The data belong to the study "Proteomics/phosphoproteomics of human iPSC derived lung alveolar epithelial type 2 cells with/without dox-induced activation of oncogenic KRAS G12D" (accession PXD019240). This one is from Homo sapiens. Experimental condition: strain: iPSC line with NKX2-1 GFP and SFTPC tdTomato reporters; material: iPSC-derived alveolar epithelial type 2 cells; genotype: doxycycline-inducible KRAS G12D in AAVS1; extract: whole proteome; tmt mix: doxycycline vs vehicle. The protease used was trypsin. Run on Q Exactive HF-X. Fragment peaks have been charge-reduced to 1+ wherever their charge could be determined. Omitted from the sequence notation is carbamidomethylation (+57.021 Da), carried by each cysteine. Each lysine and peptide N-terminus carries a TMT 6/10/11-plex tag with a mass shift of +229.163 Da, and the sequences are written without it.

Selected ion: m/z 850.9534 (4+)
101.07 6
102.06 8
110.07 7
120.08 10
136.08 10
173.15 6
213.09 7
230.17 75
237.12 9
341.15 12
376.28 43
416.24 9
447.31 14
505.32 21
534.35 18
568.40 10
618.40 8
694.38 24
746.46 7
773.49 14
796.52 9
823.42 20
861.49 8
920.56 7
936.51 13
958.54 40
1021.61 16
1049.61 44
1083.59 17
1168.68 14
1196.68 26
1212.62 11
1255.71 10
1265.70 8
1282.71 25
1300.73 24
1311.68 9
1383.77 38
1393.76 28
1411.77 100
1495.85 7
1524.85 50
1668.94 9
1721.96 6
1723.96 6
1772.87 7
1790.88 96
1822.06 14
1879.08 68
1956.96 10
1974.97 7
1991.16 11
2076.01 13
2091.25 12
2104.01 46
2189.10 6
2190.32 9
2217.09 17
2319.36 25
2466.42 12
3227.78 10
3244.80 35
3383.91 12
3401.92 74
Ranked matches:
1) ADLESESFRPNLSDPSELLLPDQIEK: 0.90
Calculated mass: 3399.7815 Da
Precursor error: +0.9 ppm
Explained intensity: 34%
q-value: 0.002
Protein's organism: Homo sapiens
Observed mass: 3399.784 Da
Fragment matches: 1790.88 = b14, 230.17 = cleaved tag, 2104.01 = b17, 376.28 = y1, 958.54 = y6, 505.32 = y2, 2217.09 = b18, 2076.01 = a17, 341.15 = int. PDQ, 120.08 = imm(F), 1956.96 = b16-H2O, 416.24 = b2, 618.40 = y3, 861.49 = y5, 102.06 = imm(E), 746.46 = y4, 1772.87 = b14-H2O, 1495.85 = y11-H2O, 1974.97 = b16, 2189.10 = a18, 101.07 = imm(Q)